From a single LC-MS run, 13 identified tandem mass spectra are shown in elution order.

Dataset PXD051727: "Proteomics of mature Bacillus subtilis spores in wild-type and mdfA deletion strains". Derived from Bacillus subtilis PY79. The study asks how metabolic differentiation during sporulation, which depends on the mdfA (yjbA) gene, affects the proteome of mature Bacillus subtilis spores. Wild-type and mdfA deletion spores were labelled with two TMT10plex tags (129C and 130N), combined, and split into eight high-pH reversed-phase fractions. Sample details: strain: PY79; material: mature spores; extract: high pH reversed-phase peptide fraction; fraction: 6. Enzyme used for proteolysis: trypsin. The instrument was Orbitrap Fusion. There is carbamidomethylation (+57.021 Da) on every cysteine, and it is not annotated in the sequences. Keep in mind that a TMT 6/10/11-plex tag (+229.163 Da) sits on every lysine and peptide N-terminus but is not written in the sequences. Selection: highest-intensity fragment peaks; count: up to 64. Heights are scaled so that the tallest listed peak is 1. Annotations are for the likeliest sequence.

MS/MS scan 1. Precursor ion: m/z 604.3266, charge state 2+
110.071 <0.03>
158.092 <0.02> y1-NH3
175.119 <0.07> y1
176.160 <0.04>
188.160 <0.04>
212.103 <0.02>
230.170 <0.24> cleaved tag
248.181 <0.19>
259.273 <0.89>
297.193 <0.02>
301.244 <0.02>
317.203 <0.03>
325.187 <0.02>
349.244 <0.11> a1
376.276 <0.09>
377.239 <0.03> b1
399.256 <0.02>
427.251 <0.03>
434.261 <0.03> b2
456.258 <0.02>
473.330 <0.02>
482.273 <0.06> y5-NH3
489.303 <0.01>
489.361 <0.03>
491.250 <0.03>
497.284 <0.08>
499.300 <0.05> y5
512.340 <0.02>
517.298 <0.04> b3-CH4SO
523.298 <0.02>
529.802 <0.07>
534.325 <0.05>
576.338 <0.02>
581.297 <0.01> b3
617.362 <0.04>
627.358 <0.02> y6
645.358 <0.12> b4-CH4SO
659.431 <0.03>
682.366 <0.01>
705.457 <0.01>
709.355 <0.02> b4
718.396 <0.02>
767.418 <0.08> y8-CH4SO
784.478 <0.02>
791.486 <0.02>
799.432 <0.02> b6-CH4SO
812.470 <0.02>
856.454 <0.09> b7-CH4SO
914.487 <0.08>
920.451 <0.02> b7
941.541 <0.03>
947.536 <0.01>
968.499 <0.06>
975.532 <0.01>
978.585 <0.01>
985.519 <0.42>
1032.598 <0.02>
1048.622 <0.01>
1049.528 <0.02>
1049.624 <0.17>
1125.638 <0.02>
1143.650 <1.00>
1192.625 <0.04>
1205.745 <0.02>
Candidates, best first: {"FGM[Oxidation]QPGGIR": "highly likely"}

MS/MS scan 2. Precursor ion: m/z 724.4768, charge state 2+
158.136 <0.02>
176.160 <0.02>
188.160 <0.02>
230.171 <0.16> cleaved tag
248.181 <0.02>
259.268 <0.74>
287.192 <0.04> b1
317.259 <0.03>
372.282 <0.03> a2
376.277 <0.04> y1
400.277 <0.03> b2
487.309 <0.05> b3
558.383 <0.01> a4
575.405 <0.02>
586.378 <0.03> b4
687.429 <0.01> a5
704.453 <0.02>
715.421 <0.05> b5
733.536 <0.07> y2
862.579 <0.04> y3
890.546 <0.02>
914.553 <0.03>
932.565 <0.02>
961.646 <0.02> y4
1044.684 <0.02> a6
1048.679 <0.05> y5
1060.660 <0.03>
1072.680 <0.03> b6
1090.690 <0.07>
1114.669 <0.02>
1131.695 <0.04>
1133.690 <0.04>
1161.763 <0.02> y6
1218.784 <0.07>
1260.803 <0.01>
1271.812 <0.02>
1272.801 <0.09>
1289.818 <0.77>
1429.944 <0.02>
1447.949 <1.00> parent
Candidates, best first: {"GLSVEKK": "highly likely"}

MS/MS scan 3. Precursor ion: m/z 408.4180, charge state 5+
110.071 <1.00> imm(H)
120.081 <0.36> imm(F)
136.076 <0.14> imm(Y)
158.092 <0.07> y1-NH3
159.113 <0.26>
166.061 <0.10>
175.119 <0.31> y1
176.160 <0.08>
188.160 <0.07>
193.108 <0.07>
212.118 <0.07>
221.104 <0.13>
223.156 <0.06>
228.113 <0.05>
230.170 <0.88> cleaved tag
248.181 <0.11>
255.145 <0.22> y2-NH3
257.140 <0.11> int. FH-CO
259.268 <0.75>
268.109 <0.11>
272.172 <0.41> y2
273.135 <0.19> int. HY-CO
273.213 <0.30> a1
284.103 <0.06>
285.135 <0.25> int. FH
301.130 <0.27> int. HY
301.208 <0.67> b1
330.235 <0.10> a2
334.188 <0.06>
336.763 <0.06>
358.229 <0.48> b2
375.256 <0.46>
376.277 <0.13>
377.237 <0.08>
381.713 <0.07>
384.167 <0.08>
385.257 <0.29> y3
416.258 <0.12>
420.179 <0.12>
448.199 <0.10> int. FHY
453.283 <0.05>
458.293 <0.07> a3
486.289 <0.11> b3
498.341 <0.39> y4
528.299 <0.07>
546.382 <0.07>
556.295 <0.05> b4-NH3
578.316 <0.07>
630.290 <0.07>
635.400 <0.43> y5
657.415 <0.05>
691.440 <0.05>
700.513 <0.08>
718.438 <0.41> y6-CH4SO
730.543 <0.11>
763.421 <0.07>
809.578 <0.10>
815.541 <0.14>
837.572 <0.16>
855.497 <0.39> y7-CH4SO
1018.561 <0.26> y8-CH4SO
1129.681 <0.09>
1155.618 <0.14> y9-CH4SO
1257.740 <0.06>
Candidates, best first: {"AGQSVFHYHM[Oxidation]HIIPR": "almost certain"}

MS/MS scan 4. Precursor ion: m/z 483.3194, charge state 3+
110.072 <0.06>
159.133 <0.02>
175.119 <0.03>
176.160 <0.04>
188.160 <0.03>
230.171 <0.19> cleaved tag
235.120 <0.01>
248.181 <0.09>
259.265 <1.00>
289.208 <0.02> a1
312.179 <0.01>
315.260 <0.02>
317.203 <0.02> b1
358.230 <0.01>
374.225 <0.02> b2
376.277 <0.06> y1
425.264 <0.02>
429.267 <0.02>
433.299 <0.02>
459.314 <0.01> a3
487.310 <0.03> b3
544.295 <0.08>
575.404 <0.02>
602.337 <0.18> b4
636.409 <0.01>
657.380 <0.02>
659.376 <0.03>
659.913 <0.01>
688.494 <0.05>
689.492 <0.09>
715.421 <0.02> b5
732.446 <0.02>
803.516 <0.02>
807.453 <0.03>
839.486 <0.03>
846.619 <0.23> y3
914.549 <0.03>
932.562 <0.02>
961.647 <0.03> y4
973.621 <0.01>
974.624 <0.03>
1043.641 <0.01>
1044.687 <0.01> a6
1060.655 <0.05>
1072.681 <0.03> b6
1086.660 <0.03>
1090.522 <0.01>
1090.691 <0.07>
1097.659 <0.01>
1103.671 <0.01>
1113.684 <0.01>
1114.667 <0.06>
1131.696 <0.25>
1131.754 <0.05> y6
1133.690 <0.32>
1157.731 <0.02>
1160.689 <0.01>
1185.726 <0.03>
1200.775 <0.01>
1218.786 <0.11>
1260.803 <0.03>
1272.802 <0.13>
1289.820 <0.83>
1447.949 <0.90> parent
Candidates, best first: {"SGLDLKK": "highly likely"}

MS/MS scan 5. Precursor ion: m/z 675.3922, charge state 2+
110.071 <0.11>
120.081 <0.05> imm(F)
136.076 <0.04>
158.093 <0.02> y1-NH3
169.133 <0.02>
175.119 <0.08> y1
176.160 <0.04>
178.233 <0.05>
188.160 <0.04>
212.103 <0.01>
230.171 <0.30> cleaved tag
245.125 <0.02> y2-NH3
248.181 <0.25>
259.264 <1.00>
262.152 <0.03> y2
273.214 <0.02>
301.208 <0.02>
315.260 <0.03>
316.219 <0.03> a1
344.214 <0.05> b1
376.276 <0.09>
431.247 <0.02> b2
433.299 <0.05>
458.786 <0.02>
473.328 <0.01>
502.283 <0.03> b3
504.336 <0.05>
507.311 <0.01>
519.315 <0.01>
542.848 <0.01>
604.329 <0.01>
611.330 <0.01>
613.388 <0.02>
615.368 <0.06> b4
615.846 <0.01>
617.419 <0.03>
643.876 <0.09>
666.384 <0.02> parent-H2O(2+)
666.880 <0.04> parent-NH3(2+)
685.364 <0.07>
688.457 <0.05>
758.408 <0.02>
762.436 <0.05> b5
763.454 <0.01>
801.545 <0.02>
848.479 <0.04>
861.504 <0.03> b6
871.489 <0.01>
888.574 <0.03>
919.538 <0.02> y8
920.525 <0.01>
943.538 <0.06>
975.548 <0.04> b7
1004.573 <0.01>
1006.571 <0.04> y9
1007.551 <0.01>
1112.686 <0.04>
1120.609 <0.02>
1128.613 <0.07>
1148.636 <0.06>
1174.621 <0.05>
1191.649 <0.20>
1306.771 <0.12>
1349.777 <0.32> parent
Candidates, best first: {"NSAIFVNISR": "highly likely"}

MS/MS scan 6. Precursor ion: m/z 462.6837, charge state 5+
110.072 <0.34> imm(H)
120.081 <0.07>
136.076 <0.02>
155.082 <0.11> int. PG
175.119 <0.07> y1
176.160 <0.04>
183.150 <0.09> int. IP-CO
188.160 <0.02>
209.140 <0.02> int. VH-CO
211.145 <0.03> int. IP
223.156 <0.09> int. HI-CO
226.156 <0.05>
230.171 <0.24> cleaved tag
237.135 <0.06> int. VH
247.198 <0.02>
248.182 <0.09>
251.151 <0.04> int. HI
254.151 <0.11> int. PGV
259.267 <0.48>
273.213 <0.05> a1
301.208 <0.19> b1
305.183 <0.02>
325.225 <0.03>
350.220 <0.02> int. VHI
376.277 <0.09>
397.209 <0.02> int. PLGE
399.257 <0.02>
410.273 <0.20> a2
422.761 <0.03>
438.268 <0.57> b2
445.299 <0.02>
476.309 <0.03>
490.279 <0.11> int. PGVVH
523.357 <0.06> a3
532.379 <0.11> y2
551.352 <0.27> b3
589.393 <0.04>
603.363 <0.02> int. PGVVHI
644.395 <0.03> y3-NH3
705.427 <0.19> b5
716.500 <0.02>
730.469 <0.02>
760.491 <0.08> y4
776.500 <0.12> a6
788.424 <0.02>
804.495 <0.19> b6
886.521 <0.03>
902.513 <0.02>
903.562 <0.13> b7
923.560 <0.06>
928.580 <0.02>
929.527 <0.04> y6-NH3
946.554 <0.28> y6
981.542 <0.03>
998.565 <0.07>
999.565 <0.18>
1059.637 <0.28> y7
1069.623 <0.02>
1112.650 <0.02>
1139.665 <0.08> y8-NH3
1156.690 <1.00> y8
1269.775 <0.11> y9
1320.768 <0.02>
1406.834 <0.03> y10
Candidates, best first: {"AHIPGVVHIPLGEVEKR": "almost certain"}

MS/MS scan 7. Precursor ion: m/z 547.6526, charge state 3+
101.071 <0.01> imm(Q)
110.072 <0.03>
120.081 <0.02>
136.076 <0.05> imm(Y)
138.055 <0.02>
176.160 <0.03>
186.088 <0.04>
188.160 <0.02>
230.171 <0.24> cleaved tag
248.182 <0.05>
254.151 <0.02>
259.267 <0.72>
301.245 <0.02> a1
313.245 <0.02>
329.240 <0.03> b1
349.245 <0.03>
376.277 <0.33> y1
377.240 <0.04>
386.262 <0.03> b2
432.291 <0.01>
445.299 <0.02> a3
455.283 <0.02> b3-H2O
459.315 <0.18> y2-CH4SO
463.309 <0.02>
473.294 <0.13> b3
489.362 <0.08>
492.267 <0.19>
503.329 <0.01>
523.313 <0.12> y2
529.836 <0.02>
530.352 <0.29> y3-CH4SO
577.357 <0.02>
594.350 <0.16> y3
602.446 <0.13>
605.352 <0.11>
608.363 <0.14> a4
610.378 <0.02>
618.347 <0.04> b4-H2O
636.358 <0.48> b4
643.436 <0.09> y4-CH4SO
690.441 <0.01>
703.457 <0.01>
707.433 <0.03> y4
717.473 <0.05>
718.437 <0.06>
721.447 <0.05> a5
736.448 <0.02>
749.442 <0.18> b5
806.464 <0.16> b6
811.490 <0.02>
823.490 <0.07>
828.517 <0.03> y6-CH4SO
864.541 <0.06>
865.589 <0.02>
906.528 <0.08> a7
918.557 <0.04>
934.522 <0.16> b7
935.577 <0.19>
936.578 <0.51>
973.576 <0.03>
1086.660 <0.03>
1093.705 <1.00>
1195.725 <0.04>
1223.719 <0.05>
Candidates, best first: {"VGSYIGQLAM[Oxidation]K": "almost certain"}

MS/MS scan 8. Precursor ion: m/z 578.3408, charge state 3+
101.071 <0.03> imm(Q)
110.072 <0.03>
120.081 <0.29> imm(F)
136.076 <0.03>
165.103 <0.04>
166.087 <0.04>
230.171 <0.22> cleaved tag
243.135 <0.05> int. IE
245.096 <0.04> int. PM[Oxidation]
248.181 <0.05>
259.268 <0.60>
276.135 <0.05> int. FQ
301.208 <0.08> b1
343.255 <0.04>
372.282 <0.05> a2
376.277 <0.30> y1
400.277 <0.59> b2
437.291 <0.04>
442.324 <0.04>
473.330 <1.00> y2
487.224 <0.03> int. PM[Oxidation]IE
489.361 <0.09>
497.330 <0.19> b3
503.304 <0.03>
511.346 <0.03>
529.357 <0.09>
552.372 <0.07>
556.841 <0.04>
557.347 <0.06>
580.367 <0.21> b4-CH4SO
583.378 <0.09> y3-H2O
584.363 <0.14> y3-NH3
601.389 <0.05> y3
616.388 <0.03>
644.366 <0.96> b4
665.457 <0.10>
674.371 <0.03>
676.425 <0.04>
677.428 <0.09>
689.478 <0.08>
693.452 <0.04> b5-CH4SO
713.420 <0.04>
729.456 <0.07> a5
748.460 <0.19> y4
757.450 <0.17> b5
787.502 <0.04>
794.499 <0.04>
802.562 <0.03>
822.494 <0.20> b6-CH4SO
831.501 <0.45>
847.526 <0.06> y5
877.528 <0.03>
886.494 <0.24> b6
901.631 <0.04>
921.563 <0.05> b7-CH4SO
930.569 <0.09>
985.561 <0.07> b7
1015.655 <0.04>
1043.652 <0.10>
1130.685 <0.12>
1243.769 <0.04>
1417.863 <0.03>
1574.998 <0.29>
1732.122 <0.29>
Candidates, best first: {"AVPM[Oxidation]IEVFQPK": "almost certain"}

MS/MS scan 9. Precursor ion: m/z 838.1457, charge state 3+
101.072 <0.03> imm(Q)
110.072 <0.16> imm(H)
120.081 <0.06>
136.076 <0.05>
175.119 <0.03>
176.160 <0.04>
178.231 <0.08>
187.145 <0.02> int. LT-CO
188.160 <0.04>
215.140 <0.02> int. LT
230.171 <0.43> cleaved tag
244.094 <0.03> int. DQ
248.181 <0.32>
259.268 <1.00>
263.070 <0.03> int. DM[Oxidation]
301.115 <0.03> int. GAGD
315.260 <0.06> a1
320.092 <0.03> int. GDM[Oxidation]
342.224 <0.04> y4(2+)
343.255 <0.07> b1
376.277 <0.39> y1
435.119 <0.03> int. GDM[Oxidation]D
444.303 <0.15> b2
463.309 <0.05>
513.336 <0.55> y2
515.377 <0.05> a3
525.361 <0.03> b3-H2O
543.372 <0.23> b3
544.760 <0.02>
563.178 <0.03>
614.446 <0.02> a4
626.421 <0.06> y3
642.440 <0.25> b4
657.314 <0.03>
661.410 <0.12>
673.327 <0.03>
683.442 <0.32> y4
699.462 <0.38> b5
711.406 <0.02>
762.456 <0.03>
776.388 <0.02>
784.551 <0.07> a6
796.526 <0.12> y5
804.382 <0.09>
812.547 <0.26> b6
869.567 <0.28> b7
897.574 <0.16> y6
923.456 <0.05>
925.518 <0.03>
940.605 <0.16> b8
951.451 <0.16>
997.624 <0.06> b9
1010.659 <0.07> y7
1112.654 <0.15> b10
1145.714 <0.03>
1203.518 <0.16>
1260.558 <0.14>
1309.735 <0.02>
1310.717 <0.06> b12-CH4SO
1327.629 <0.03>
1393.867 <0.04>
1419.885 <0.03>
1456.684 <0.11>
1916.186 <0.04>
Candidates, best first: {"ITVVGLGAGDM[Oxidation]DQLTIGIHK": "almost certain"}

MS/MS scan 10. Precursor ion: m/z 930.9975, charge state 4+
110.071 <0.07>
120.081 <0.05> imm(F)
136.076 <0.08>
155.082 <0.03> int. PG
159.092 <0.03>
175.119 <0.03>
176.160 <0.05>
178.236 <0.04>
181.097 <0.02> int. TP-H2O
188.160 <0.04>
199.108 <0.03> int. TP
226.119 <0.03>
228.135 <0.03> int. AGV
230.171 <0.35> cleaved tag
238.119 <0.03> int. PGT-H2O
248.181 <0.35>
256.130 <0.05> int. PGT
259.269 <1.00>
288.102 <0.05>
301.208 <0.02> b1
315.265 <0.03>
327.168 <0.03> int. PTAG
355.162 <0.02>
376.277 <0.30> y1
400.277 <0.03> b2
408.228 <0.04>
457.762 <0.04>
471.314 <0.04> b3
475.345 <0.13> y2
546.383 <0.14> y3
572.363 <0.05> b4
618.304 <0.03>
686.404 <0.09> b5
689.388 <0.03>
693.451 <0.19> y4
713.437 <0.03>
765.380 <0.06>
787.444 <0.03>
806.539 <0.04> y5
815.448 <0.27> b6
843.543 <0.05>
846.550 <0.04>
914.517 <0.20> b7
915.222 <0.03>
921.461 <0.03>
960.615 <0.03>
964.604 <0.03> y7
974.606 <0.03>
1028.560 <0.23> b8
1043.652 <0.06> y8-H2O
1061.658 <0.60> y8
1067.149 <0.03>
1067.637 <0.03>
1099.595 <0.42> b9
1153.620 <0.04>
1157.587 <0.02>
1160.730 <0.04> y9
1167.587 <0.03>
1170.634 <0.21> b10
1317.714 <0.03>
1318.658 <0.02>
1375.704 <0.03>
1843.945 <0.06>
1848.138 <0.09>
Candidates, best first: {"AVATNEVNAAM[Oxidation]GTICATPTAGSAGVVPGTLFAVK": "almost certain"}

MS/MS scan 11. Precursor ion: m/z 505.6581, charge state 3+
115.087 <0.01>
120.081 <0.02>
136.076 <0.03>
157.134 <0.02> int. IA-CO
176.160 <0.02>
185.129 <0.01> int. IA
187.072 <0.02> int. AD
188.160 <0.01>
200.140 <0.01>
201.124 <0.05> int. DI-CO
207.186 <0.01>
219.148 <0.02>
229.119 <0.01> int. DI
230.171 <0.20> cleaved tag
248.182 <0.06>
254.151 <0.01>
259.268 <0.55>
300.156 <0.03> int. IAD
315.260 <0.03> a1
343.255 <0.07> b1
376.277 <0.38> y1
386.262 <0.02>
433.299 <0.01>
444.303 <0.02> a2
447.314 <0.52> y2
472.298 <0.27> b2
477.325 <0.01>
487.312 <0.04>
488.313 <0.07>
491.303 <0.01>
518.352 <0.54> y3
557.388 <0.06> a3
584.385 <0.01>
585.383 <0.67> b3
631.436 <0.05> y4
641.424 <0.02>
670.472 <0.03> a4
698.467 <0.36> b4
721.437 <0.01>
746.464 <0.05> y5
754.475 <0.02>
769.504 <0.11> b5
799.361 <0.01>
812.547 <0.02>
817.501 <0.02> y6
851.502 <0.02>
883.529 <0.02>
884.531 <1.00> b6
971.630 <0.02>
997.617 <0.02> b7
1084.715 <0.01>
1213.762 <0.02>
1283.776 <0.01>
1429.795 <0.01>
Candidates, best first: {"LELIADIAAK": "almost certain"}

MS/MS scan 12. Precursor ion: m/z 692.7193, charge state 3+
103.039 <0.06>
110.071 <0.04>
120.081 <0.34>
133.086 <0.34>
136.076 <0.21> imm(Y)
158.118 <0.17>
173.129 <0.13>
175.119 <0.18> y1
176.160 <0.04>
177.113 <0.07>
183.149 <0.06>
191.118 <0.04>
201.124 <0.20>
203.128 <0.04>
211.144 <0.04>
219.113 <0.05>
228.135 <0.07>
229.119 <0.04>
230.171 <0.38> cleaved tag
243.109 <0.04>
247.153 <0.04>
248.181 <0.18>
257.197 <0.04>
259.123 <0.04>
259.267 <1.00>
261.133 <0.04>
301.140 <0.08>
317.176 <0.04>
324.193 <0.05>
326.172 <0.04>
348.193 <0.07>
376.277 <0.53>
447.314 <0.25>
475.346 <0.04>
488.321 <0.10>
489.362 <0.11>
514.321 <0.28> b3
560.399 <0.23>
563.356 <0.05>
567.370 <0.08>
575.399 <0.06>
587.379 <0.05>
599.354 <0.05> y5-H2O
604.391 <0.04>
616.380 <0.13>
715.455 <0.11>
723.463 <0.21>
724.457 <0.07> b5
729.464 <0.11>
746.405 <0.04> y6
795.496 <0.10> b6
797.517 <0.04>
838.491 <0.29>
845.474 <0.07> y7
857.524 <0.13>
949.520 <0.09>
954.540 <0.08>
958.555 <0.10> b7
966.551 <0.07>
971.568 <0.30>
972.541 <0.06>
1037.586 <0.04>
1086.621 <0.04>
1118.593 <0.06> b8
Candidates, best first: {"GLNPLAYCIVEILTDR": "highly likely"}

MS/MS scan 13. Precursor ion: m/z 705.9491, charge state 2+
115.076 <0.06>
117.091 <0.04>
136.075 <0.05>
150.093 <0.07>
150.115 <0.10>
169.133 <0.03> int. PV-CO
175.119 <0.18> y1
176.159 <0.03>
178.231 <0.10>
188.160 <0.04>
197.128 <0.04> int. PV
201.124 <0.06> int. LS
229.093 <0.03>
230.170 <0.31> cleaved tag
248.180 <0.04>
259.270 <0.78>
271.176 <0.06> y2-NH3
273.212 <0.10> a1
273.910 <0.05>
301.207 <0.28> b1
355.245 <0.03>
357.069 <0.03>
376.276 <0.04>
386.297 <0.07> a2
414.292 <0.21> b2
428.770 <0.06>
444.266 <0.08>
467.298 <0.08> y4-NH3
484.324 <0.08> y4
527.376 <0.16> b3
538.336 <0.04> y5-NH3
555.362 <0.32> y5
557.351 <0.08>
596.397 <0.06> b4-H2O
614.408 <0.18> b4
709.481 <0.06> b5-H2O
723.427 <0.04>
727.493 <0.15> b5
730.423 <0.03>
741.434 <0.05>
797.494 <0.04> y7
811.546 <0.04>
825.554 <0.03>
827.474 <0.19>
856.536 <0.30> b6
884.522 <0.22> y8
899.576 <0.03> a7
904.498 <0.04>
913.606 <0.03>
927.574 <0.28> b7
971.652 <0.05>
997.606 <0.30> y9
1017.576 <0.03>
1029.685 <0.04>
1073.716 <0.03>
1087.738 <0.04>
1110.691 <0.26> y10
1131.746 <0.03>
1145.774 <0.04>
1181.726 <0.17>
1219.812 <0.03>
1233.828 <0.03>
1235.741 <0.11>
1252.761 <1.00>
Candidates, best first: {"AILSLEAPVLR": "almost certain"}